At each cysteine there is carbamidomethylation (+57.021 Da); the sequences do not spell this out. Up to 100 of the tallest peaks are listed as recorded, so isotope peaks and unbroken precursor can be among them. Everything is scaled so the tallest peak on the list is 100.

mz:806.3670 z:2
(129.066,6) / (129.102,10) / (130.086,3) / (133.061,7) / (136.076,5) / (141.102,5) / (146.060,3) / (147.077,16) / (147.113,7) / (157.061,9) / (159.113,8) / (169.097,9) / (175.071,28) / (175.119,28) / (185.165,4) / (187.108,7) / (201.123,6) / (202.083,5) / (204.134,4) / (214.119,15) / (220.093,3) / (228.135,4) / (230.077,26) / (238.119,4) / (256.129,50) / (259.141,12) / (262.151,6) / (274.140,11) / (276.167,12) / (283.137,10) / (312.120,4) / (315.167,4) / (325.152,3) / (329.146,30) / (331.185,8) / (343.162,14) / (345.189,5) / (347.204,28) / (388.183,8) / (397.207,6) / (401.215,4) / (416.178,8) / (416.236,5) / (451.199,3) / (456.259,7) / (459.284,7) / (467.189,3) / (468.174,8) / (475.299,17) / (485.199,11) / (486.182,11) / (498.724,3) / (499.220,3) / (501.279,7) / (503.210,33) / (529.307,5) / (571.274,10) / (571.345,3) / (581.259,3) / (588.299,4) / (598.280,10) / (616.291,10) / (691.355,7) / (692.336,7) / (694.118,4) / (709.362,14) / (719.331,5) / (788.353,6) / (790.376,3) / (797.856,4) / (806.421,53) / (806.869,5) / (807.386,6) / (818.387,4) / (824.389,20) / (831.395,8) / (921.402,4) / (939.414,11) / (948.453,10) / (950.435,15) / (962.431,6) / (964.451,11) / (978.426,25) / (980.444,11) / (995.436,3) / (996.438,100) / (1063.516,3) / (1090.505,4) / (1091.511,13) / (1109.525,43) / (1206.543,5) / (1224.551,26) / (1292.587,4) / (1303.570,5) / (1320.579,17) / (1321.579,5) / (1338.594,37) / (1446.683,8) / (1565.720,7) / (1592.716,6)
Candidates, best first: no peptide assigned
Measured neutral mass: 1610.719 Da

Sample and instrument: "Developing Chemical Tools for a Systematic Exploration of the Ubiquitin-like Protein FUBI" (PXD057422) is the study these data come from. Sample: Homo sapiens. Cleaved with trypsin. Instrument for these spectra: Orbitrap Exploris 480. Fragments with a clear isotope pattern were recalculated as singly charged ions.